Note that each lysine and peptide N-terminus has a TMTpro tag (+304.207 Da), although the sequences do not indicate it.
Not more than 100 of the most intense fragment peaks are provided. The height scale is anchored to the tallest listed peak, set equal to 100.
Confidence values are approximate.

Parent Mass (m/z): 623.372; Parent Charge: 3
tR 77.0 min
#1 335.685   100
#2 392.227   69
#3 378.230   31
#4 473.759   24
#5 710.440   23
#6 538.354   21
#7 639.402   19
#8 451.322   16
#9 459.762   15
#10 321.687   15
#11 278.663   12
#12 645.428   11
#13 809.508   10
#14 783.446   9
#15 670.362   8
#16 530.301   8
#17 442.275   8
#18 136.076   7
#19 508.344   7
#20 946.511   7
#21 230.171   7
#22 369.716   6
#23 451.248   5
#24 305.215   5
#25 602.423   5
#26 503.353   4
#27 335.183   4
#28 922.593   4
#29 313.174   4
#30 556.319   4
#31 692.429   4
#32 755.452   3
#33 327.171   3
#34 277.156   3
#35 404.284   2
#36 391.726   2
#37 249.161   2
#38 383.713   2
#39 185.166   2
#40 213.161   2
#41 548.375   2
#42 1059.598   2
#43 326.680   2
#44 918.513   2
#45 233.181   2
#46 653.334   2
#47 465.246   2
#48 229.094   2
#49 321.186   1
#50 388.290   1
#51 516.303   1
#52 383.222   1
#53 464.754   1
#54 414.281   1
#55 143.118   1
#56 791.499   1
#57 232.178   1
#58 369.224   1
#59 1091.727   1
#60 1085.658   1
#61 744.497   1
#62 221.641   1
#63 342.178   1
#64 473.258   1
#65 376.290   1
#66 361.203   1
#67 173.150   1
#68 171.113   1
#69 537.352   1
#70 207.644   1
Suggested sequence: HNNLYLVATSK
Probability: 99%
PTMs: only the fixed ones; Theoretical neutral mass: 1867.0813 Da; Source protein: AP-1 complex subunit mu-1 (Ap1m1, P35585); Location: 62-72; Stretches of unproven order: none
Interpreted peaks: 451.322 (y1), 538.354 (y2), 639.402 (y3), 710.440 (y4), 809.508 (y5), 922.593 (y6), 1085.658 (y7), 442.275 (b1), 221.641 (b1^2), 556.319 (b2), 278.663 (b2^2), 670.362 (b3), 335.685 (b3^2), 783.446 (b4), 392.227 (b4^2), 946.511 (b5), 473.759 (b5^2), 1059.598 (b6), 530.301 (b6^2), 692.429 (y4-H2O), 791.499 (y5-H2O), 653.334 (b3-NH3), 326.680 (b3-H2O^2), 327.171 (b3-NH3^2), 383.222 (b4-H2O^2), 383.713 (b4-NH3^2), 464.754 (b5-H2O^2), 465.246 (b5-NH3^2), 414.281 (a1), 755.452 (a4), 918.513 (a5), 143.118 (internal VA-CO), 171.113 (internal VA), 185.166 (internal LV-CO), 213.161 (internal LV), 229.094 (internal NN), 249.161 (internal LY-CO), 277.156 (internal LY), 342.178 (internal NNL), 136.076 (Y immonium), 305.215 (tag ion)

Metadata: The sample under study is from Mus musculus. Recorded for this sample: run type: fraction series; material: cerebellum; fraction: 20. Proteins were subjected to digestion with trypsin. Precursors were fragmented using HCD; instrument: Orbitrap Exploris 480.